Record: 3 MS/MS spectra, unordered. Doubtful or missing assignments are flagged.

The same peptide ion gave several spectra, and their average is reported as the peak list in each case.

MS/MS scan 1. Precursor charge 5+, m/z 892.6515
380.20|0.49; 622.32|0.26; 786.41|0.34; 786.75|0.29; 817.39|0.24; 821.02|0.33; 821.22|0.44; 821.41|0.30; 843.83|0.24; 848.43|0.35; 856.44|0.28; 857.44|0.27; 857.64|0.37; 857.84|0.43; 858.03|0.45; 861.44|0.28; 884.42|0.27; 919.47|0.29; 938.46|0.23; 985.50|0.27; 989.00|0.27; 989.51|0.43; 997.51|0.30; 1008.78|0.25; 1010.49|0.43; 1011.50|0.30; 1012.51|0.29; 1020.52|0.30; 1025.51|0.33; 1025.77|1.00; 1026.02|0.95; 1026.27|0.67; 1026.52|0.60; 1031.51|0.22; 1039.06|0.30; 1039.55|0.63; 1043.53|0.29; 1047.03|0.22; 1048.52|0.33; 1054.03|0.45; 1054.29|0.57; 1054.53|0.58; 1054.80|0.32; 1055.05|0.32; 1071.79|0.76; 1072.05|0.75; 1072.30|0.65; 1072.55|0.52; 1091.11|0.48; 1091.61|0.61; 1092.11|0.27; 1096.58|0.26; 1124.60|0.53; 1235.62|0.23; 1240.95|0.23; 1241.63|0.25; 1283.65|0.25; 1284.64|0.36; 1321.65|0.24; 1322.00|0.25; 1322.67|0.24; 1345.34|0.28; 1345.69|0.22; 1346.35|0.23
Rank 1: IHELEGLMMQHAQNLEFEEAAQIRDQLHQLRELFIAAS - weak, 60%; something unlisted - weak, 40%
Annotation:
| m/z | ion |
|---|---|
| 380.20 | b3 |
| 622.32 | b5 |
| 821.02 | y14++ |
| 1054.53 | b9 |
| 1284.64 | y11 |

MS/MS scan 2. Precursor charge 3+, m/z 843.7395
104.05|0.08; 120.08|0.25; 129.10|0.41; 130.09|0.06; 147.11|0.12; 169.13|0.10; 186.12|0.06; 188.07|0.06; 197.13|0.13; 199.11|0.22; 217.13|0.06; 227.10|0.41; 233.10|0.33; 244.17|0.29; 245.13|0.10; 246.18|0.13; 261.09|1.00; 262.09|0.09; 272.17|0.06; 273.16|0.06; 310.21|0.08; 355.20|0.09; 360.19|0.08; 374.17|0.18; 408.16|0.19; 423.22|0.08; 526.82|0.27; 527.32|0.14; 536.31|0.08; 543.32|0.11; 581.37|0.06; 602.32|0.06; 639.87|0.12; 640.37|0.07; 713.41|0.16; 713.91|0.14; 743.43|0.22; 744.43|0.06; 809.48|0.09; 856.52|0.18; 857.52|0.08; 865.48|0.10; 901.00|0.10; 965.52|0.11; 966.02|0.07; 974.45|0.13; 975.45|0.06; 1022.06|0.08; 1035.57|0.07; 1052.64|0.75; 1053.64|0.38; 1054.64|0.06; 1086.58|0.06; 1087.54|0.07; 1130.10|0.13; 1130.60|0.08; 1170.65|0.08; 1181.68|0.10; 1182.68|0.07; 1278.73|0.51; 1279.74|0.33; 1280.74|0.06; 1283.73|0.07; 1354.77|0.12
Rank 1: IHN[+0.9840]GDMQQTVFGILGINEEEQR - weak, 60%; something unlisted - weak, 40%
Annotation:
| m/z | ion |
|---|---|
| 104.05 | imm(M) |
| 120.08 | imm(F) |
| 233.10 | b2-H2O |
| 423.22 | b4 |
| 543.32 | y4-H2O |
| 743.43 | y13-H2O++ |
| 974.45 | y8 |
| 975.45 | y8 iso1 |
| 1087.54 | y9 |

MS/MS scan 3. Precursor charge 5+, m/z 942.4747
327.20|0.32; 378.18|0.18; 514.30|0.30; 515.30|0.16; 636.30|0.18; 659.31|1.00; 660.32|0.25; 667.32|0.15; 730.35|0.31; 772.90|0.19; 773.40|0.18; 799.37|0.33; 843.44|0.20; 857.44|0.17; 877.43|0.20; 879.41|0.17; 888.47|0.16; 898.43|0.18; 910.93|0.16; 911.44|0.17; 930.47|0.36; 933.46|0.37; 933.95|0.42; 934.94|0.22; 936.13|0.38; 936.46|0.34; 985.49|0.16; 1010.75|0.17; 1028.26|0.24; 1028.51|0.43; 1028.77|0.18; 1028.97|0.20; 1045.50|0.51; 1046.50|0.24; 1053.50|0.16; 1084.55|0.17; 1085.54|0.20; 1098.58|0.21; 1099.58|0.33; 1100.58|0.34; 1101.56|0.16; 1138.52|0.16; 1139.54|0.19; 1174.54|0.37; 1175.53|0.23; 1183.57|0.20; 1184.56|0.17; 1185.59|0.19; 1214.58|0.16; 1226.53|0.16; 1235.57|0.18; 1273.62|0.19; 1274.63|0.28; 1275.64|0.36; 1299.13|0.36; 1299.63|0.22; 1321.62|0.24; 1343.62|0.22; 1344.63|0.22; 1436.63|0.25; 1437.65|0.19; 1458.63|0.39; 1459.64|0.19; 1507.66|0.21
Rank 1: IEEEVATILAGFGHGEGHVFNLGHGIHQDVPPEHAGVFVEAVHR - weak, 60%; something unlisted - weak, 40%
Annotation:
| m/z | ion |
|---|---|
| 772.90 | y14++ |
| 857.44 | y7 |
| 1084.55 | y10 |
| 1098.58 | a11 |
| 1273.62 | b12 |
| 1275.64 | y36+++ |
| 1343.62 | b26++ |

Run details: This one is from Escherichia coli. The fragmentation method was HCD. Expect fragment mass errors of up to 0.5 m/z.